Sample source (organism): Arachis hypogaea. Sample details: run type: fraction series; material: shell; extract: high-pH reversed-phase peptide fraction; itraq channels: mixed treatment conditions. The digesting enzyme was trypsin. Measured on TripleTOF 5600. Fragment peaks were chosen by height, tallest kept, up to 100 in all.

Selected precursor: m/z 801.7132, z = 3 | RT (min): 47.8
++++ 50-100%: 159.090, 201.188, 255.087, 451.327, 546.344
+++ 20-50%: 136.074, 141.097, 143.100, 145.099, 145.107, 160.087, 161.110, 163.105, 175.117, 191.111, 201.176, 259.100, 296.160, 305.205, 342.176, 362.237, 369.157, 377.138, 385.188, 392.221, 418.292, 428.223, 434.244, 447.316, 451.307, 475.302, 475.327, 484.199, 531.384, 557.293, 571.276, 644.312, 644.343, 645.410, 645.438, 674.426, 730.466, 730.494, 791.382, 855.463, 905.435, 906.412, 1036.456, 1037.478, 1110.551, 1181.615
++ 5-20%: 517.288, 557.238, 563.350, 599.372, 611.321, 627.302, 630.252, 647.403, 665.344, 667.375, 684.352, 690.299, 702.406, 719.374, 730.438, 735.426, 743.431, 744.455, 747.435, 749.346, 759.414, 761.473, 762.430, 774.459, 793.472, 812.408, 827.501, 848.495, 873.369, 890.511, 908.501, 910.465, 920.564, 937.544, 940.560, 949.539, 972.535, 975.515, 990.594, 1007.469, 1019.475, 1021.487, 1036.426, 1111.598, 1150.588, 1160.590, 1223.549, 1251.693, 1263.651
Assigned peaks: {"159.090": "imm(W)", "674.426": "b4", "1181.615": "b9", "791.382": "y7", "447.316": "a2", "905.435": "y8", "175.117": "y1", "644.312": "y6", "362.237": "b1", "475.327": "b2", "1036.456": "y9", "890.511": "b6-H2O", "908.501": "b6", "743.431": "b5-H2O"}
Plausible peptides:
#1 [+304.2054]-GLAQSFSDAWMNFSGPNNR (confidence 99%)
Mods: an iTRAQ 8-plex tag on the N-terminus
Intensity explained: 19%
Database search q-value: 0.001
Observed mass: 2402.118 Da
Residues the ladder does not order: A3-Q4, S5-F6, S7-A9, S14-N18